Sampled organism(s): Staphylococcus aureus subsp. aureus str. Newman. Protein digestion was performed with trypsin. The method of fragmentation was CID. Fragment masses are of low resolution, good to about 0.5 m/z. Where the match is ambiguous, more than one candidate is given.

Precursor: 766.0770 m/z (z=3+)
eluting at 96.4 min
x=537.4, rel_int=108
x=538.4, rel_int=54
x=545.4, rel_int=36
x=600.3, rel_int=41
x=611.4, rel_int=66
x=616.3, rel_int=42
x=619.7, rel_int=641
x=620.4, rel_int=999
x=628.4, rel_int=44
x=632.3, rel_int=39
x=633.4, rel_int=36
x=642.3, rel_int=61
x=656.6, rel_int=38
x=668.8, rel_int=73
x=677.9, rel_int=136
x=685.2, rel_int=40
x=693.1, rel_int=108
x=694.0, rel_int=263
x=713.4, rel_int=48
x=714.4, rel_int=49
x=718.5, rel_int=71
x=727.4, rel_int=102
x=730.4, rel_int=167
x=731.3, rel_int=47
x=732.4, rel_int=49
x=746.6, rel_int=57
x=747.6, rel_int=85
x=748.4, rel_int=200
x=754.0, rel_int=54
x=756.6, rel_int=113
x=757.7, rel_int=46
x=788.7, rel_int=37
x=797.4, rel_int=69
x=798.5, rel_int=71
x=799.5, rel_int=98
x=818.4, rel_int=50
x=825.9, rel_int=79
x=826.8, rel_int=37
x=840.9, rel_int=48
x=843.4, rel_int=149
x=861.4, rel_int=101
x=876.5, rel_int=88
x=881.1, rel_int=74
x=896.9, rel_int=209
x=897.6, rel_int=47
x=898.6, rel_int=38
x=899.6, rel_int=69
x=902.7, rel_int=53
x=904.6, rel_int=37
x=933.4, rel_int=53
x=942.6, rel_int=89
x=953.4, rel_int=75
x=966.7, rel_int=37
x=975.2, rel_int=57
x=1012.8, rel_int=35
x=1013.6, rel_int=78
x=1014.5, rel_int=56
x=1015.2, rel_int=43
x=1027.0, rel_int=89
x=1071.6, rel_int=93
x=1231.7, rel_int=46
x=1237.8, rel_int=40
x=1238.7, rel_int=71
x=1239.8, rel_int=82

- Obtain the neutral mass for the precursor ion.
  2295.209 Da; that is (m/z − 1.00728) times 3.

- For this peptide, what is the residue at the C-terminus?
  Lysine, i.e. K.

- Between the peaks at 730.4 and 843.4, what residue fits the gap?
  Delta = 113.0; match: leucine or isoleucine (L/I) (residue mass 113.1).

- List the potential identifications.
  TMGATGLK(+8)EVSEAAVLNANYIK(+8)
Conf.: firm

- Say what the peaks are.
  730.4: y6
843.4: y7
677.9: b14(2+)
727.4: b15(2+)
1071.6: b21(2+)
942.6: y8
876.5: b18(2+)
1013.6: y9
1014.5: y9 isotope
731.3: y6 isotope
897.6: b9
1015.2: b20(2+)
616.3: y5
632.3: b7
545.4: y4

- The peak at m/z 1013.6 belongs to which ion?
  Assignment for m/z 1013.6: y9, i.e. the last 9 residues (AVLNANYIK), charge 1+.

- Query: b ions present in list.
  b7, b9, b14, b15, b18, b20 and b21.